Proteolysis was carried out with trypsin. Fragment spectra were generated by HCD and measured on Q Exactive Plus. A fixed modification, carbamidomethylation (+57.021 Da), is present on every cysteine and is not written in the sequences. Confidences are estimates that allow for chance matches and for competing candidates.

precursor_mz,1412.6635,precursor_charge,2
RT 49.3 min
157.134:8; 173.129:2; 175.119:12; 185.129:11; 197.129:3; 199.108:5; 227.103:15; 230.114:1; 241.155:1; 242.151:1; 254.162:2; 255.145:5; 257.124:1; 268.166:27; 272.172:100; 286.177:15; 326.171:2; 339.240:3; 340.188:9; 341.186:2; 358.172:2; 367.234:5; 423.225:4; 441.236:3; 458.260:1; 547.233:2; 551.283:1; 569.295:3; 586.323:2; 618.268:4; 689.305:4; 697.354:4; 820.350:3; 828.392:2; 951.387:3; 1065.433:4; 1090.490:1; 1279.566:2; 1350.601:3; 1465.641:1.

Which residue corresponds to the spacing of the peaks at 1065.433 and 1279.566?
The gap amounts to 214.133; the matching residue is lysine (K) with hydroxyisobutyrylation at residue mass 214.132.

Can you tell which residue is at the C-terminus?
Arginine, R.

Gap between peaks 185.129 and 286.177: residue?
Gap 101.048: threonine (T), residue mass 101.048.

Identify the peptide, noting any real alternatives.
ALTVPELTQQMFDAK(+86.04)NMMAACDPR (fairly confident)

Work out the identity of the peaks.
175.119 (y1) | 272.172 (y2) | 547.233 (y4) | 618.268 (y5) | 689.305 (y6) | 820.350 (y7) | 951.387 (y8) | 1065.433 (y9) | 1279.566 (y10) | 1350.601 (y11) | 1465.641 (y12) | 185.129 (b2) | 286.177 (b3) | 254.162 (y2-H2O) | 255.145 (y2-NH3) | 268.166 (b3-H2O) | 367.234 (b4-H2O) | 157.134 (a2) | 197.129 (internal-VP) | 199.108 (internal-PE-CO) | 227.103 (internal-PE) | 230.114 (internal-TQ) | 257.124 (internal-QQ) | 326.171 (internal-VPE) | 340.188 (internal-PEL) | 358.172 (internal-TQQ) | 441.236 (internal-PELT) | 569.295 (internal-PELTQ) | 697.354 (internal-PELTQQ)